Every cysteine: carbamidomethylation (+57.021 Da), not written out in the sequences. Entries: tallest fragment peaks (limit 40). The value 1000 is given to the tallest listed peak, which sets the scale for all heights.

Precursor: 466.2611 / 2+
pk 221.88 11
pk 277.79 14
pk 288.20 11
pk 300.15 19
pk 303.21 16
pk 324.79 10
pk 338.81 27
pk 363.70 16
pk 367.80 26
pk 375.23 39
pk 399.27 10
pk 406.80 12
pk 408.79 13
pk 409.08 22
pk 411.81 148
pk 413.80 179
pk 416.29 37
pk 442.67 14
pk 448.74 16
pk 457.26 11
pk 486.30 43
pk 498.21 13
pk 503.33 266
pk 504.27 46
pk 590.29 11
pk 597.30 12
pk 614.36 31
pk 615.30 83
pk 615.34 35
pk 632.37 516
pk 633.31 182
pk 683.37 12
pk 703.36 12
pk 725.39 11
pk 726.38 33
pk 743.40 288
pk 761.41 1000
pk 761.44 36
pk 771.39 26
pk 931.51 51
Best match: GIEESLRK (near certain, 99%)
Modifications: none
Theoretical neutral mass: 930.5134 Da
Mass error: -6.2 ppm
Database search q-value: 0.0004
Observed mass: 930.508 Da
Residues whose order the peaks leave open: G1-I2, R7-K8
Peaks accounted for: b3 (300.15) | y2 (303.21) | y3-17 (399.27) | y3 (416.29) | precursor-18^2 (457.26) | y4-17 (486.30) | b5-18 (498.21) | y4 (503.33) | y5-18 (614.36) | y5-17 (615.34) | y5 (632.37) | y6-18 (743.40) | y6 (761.41) | precursor (931.51)

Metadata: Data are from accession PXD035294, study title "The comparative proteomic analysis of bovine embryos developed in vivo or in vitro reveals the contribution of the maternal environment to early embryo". Sample origin: Bos taurus. Protein cleavage by trypsin. Spectra were acquired on timsTOF.